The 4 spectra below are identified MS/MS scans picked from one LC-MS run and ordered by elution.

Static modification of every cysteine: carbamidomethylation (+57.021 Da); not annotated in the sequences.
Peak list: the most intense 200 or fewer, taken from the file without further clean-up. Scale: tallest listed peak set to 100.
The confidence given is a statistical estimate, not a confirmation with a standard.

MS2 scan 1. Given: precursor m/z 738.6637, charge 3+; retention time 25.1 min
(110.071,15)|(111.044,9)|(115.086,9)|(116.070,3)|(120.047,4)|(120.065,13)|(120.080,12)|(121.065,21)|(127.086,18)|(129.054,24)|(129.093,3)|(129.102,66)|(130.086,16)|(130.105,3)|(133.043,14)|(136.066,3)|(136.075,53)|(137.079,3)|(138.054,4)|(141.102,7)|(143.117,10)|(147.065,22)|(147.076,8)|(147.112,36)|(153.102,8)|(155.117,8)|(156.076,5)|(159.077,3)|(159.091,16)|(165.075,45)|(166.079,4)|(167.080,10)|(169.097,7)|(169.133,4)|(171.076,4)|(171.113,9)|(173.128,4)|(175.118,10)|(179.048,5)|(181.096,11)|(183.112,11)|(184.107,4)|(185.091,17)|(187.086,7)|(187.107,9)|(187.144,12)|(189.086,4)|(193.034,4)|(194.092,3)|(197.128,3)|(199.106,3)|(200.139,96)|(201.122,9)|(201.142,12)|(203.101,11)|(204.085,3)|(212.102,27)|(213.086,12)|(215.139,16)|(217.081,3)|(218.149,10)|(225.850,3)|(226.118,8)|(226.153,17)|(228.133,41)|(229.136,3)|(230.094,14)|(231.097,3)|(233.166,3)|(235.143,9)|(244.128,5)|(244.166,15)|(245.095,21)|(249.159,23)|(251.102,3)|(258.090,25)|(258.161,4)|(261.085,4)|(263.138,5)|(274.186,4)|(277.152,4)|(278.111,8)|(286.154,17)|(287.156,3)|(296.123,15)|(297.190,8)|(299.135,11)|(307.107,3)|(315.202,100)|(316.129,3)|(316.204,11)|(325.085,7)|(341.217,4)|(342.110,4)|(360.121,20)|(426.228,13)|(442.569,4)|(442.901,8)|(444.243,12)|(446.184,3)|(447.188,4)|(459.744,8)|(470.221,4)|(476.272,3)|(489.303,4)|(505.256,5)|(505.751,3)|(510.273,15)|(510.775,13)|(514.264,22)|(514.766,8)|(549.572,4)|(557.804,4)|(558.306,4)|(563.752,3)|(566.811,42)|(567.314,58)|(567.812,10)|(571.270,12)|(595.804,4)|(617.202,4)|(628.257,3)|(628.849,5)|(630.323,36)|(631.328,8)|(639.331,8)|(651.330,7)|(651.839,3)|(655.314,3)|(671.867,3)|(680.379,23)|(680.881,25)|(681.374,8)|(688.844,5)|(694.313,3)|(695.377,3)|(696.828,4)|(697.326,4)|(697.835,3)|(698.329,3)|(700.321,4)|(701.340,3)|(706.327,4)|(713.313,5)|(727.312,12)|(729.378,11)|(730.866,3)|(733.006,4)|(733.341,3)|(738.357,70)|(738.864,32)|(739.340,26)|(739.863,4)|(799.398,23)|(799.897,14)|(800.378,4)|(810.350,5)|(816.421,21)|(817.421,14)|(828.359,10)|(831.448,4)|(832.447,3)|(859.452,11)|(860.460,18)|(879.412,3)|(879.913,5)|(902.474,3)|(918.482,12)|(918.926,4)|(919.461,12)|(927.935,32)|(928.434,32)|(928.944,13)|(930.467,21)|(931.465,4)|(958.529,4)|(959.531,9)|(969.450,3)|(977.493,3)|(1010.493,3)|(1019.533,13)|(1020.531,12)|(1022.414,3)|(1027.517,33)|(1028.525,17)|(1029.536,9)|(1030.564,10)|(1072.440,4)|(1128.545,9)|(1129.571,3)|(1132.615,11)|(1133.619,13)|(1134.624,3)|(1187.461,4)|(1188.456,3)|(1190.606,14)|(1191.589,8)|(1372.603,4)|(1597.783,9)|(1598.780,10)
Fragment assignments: 147.112 (y1 +K); 218.149 (y2 +A); 315.202 (y3 +P); 444.243 (y4 +E); 630.323 (y5 +W); 816.421 (y7 +SV); 930.467 (y8 +N); 1027.517 (y9 +P); 514.264 (y9 2+); 1597.783 (y14); 799.398 (y14 2+); 879.412 (y15 2+ +C); 927.935 (y16 2+ +P); 700.321 (y18 3+ +PM[Oxidation]); 213.086 (b2 +DP); 360.121 (b3 +M[Oxidation]); 617.202 (b5 +PC); 1187.461 (b10); 129.102 (y1-H2O); 130.086 (y1-NH3); 200.139 (y2-H2O); 201.122 (y2-NH3); 297.190 (y3-H2O); 1010.493 (y9-NH3); 505.256 (y9-H2O 2+); 505.751 (y9-NH3 2+); 918.926 (y16-H2O 2+); 296.123 (b3-CH4SO); 342.110 (b3-H2O); 1022.414 (b9-CH4SO); 185.091 (a2); 299.135 (int PNS); 470.221 (int PKED); 571.270 (int PKEDT); 133.043 (C(cam) immonium); 159.091 (W immonium); 130.105 (y1-H2O iso1); 201.142 (y2-H2O iso1); 316.204 (y3 iso1); 514.766 (y9 2+ iso1); 631.328 (y5 iso1); 799.897 (y14 2+ iso1); 817.421 (y7 iso1); 879.913 (y15 2+ iso1); 928.434 (y16 2+ iso1); 928.944 (y16 2+ iso2); 931.465 (y8 iso1); 1028.525 (y9 iso1); 1029.536 (y9 iso2); 1188.456 (b10 iso1); 1598.780 (y14 iso1)
Best match: DPM[Oxidation]PCPKEDTPNSVWEPAK [99%]
Monoisotopic mass: 2212.9769 Da | Intensity explained: 37% | Cleavages seen: 13 of 18 | Order not fixed by the main ion series: P6-T10, S13-V14

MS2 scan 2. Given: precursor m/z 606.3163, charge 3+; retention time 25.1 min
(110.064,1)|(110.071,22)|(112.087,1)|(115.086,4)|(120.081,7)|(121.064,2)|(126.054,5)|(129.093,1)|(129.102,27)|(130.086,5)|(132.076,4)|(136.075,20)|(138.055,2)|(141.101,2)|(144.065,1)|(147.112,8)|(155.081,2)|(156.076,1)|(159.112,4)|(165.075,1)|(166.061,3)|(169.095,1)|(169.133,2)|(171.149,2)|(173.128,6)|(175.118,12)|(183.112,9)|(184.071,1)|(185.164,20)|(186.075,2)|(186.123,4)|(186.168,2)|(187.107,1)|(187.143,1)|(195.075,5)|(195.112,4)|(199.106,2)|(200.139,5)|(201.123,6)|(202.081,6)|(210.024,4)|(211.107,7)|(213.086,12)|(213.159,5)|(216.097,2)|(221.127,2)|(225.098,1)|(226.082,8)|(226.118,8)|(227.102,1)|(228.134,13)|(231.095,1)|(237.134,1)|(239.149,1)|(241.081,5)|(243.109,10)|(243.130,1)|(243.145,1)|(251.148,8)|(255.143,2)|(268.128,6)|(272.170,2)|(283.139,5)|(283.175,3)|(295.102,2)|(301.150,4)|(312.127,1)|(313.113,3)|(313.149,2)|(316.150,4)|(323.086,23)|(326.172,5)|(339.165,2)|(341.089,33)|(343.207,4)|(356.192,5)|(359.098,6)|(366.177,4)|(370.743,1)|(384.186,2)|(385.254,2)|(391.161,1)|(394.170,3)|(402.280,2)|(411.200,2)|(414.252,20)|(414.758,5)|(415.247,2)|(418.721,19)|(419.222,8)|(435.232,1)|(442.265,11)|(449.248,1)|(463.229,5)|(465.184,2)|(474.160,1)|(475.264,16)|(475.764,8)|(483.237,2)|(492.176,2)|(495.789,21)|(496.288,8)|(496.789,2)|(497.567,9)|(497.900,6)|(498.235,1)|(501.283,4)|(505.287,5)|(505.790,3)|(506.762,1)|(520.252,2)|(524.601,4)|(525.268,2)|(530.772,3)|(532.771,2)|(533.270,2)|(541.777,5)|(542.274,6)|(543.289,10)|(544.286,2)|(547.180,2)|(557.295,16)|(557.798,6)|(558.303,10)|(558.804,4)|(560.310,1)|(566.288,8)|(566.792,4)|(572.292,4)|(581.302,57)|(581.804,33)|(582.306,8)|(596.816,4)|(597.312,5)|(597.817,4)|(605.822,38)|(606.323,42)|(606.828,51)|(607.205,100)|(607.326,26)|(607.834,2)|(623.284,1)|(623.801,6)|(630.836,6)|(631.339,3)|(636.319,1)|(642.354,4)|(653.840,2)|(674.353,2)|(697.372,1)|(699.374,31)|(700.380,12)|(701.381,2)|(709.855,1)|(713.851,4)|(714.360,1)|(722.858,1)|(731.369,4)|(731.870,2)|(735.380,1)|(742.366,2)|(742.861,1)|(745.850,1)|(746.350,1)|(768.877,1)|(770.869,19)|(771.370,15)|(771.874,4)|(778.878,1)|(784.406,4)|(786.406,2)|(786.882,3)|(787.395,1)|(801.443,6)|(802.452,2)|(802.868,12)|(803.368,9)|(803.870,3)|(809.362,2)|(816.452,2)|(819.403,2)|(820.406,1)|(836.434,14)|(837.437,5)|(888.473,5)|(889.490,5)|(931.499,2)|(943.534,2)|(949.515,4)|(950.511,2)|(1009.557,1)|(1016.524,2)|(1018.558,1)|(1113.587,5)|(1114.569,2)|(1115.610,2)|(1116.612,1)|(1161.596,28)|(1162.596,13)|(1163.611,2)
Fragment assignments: 175.118 (y1 +R); 343.207 (y3 +PA); 543.289 (y5 +EA); 642.354 (y6 +V); 699.374 (y7 +G); 836.434 (y8 +H); 418.721 (y8 2+); 949.515 (y9 +I); 475.264 (y9 2+); 532.771 (y10 2+ +D); 1161.596 (y11 +P); 581.302 (y11 2+); 630.836 (y12 2+ +V); 674.353 (y13 2+ +S); 731.369 (y14 2+ +N); 228.134 (b2 +LN); 356.192 (b3 +Q); 819.403 (y8-NH3); 931.499 (y9-H2O); 572.292 (y11-H2O 2+); 722.858 (y14-NH3 2+); 786.882 (y15-NH3 2+); 211.107 (b2-NH3); 339.165 (b3-NH3); 735.380 (b7-H2O); 200.139 (a2); 283.139 (int NSV-H2O); 301.150 (int NSV); 326.172 (int PDI); 366.177 (int DIH); 463.229 (int PDIH); 520.252 (int PDIHG); 110.071 (H immonium); 112.087 (R-NH3 immonium); 419.222 (y8 2+ iso1); 475.764 (y9 2+ iso1); 533.270 (y10 2+ iso1); 581.804 (y11 2+ iso1); 582.306 (y11 2+ iso2); 631.339 (y12 2+ iso1); 700.380 (y7 iso1); 701.381 (y7 iso2); 731.870 (y14 2+ iso1); 820.406 (y8-NH3 iso1); 837.437 (y8 iso1); 950.511 (y9 iso1); 1162.596 (y11 iso1)
Best match: LNQNSVPDIHGVEAPAR [99%]
Monoisotopic mass: 1815.9228 Da | Intensity explained: 30% | Cleavages seen: 13 of 16 | Order not fixed by the main ion series: L1-N2, E13-A14, P15-A16

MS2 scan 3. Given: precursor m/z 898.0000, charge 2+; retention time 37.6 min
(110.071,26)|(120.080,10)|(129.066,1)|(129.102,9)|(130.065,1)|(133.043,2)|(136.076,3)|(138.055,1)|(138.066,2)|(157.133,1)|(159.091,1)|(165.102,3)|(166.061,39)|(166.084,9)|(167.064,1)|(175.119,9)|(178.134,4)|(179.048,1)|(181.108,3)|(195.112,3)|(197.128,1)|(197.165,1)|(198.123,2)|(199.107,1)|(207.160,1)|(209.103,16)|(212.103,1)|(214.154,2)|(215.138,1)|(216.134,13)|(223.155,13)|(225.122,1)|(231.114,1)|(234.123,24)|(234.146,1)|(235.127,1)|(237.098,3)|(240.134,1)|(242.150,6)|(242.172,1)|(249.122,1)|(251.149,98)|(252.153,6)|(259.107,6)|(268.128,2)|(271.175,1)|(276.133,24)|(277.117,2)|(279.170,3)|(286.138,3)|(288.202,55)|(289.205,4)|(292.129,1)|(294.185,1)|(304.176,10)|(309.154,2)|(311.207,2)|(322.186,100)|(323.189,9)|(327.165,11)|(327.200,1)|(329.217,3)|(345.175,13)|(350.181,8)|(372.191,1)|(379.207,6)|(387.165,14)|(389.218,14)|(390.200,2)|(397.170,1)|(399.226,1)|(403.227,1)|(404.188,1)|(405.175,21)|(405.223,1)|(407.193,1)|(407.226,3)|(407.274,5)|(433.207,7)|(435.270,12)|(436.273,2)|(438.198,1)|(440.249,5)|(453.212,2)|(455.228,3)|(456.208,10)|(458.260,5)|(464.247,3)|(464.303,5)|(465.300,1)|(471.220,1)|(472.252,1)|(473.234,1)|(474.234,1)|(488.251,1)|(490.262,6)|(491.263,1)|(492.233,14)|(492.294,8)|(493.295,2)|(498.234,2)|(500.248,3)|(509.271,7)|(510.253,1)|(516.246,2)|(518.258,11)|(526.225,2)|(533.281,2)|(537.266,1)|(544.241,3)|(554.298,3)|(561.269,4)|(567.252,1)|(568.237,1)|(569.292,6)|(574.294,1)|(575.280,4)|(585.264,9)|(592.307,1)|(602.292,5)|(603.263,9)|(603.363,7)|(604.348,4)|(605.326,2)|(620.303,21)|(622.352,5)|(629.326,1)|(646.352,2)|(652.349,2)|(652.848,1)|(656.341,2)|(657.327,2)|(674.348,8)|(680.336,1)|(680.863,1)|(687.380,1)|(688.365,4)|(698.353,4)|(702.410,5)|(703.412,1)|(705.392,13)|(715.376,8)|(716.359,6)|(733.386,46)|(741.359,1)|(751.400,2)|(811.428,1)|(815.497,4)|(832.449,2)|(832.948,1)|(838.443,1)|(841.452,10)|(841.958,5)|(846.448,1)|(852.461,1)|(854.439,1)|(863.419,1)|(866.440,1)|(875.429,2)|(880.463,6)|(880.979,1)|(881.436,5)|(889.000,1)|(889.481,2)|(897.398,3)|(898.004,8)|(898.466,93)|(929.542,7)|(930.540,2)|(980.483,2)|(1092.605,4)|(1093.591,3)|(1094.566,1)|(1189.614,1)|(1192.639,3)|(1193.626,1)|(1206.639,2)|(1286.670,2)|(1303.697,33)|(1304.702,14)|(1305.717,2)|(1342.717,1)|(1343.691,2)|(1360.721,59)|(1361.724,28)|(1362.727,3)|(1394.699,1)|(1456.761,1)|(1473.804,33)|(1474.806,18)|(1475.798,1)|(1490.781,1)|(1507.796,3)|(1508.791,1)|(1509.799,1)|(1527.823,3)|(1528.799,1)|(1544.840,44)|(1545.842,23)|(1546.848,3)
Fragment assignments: 175.119 (y1 +R); 288.202 (y2 +L); 403.227 (y3 +D); 490.262 (y4 +S); 702.410 (y6 +VI); 815.497 (y7 +L); 929.542 (y8 +N); 1092.605 (y9 +Y); 1206.639 (y10 +N); 1303.697 (y11 +P); 652.349 (y11 2+); 1360.721 (y12 +G); 680.863 (y12 2+); 1473.804 (y13 +L); 1544.840 (y14 +A); 841.452 (y15 2+ +H); 251.149 (b2 +IH); 322.186 (b3 +A); 435.270 (b4 +L); 492.294 (b5 +G); 866.440 (b8 +PNY); 980.483 (b9 +N); 1192.639 (b11 +LV); 1507.796 (b14 +ISD); 271.175 (y2-NH3); 472.252 (y4-H2O); 473.234 (y4-NH3); 1189.614 (y10-NH3); 1286.670 (y11-NH3); 1342.717 (y12-H2O); 1343.691 (y12-NH3); 1456.761 (y13-NH3); 1527.823 (y14-NH3); 832.449 (y15-H2O 2+); 304.176 (b3-H2O); 688.365 (b13-NH3 2+); 223.155 (a2); 407.274 (a4); 889.000 (parent-H2O 2+); 889.481 (parent-NH3 2+); 181.108 (int HA-CO); 209.103 (int HA); 212.103 (int PN); 242.150 (int ALG); 327.200 (int NLV); 379.207 (int HALG); 602.292 (int PNYNL); 110.071 (H immonium); 136.076 (Y immonium); 252.153 (b2 iso1); 289.205 (y2 iso1); 323.189 (b3 iso1); 436.273 (b4 iso1); 491.263 (y4 iso1); 493.295 (b5 iso1); 652.848 (y11 2+ iso1); 703.412 (y6 iso1); 832.948 (y15-H2O 2+ iso1); 841.958 (y15 2+ iso1); 930.540 (y8 iso1); 1304.702 (y11 iso1); 1305.717 (y11 iso2); 1361.724 (y12 iso1); 1362.727 (y12 iso2); 1474.806 (y13 iso1); 1475.798 (y13 iso2); 1508.791 (b14 iso1); 1509.799 (b14 iso2); 1545.842 (y14 iso1); 1546.848 (y14 iso2)
Best match: IHALGPNYNLVISDLR [99%]
Monoisotopic mass: 1793.9788 Da | Intensity explained: 52% | Cleavages seen: 15 of 15 | Order not fixed by the main ion series: none

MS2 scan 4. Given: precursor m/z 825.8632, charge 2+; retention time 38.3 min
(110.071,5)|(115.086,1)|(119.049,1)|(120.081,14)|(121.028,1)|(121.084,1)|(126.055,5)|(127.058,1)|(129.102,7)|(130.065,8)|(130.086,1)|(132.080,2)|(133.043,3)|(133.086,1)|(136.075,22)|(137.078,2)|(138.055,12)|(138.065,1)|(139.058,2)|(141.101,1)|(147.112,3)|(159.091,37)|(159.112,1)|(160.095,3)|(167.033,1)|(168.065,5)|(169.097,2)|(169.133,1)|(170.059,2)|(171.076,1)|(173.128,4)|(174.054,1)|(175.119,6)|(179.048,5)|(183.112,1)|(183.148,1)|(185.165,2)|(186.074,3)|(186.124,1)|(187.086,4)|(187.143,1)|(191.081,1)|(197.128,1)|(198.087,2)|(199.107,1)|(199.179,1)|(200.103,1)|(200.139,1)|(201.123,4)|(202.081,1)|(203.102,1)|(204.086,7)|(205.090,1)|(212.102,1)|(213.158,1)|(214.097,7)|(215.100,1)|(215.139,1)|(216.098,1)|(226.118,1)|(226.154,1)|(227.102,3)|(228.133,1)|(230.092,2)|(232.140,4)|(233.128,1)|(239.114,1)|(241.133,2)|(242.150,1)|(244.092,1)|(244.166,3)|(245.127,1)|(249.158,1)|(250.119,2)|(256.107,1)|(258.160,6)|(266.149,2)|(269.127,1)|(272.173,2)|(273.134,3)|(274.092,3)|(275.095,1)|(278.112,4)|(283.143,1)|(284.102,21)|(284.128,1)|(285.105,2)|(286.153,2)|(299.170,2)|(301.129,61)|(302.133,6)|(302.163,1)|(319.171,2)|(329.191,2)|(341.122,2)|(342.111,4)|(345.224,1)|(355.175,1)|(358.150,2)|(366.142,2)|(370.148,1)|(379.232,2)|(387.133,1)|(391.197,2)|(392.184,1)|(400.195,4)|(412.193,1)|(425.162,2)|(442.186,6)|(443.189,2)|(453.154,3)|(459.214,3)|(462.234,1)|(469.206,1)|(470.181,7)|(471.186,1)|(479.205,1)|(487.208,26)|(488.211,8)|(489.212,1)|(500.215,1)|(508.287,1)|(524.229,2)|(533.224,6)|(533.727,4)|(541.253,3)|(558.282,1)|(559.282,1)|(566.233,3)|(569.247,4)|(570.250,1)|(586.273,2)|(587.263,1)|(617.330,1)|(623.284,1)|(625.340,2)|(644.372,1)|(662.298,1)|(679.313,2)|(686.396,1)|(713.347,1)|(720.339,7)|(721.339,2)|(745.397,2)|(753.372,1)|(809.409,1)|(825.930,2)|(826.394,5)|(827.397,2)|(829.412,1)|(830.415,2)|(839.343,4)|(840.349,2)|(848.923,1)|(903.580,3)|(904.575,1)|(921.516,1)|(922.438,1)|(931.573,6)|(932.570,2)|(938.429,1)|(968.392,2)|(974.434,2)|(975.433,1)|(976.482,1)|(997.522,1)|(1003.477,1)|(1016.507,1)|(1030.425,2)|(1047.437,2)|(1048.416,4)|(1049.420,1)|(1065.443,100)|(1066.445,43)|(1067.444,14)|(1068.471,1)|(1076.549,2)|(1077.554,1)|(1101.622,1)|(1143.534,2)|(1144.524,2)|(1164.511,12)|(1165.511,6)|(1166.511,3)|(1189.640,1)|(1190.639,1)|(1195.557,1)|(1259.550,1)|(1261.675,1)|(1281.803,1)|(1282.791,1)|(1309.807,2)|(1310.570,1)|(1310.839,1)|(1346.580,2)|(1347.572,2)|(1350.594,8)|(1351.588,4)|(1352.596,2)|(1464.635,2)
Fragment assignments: 175.119 (y1 +R); 319.171 (y3 +GS); 479.205 (y4 +C); 566.233 (y5 +S); 679.313 (y6 +L); 839.343 (y7 +C); 968.392 (y8 +E); 1065.443 (y9 +P); 533.224 (y9 2+); 1164.511 (y10 +V); 1350.594 (y11 +W); 1464.635 (y12 +N); 301.129 (b2 +WN); 487.208 (b3 +W); 586.273 (b4 +V); 245.127 (y2-NH3); 662.298 (y6-NH3); 1047.437 (y9-H2O); 1048.416 (y9-NH3); 284.102 (b2-NH3); 470.181 (b3-NH3); 569.247 (b4-NH3); 273.134 (a2); 459.214 (a3); 558.282 (a4); 169.133 (int VP-CO); 173.128 (int LS-CO); 183.112 (int LS-H2O); 197.128 (int VP); 199.107 (int PE-CO); 201.123 (int LS); 227.102 (int PE); 258.160 (int WV-CO); 286.153 (int WV); 387.133 (int PEC); 400.195 (int NWV); 500.215 (int PECL); 133.043 (C(cam) immonium); 159.091 (W immonium); 160.095 (W immonium iso1); 285.105 (b2-NH3 iso1); 302.133 (b2 iso1); 471.186 (b3-NH3 iso1); 488.211 (b3 iso1); 489.212 (b3 iso2); 533.727 (y9 2+ iso1); 559.282 (a4 iso1); 570.250 (b4-NH3 iso1); 840.349 (y7 iso1); 1049.420 (y9-NH3 iso1); 1066.445 (y9 iso1); 1067.444 (y9 iso2); 1165.511 (y10 iso1); 1166.511 (y10 iso2); 1351.588 (y11 iso1); 1352.596 (y11 iso2)
Best match: WNWVPECLSCGSR [99%]
Monoisotopic mass: 1649.7079 Da | Intensity explained: 61% | Cleavages seen: 11 of 12 | Order not fixed by the main ion series: G11-S12

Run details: The origin of the sample is Homo sapiens. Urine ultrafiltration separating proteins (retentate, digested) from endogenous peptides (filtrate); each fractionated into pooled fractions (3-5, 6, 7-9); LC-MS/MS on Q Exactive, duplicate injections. Conditions of this sample: material: urine; clinical group: healthy; extract: protein fraction (ultrafiltration retentate, digested); fraction: fraction 6; method: LC-MS/MS, Q Exactive. Fragmentation method: HCD.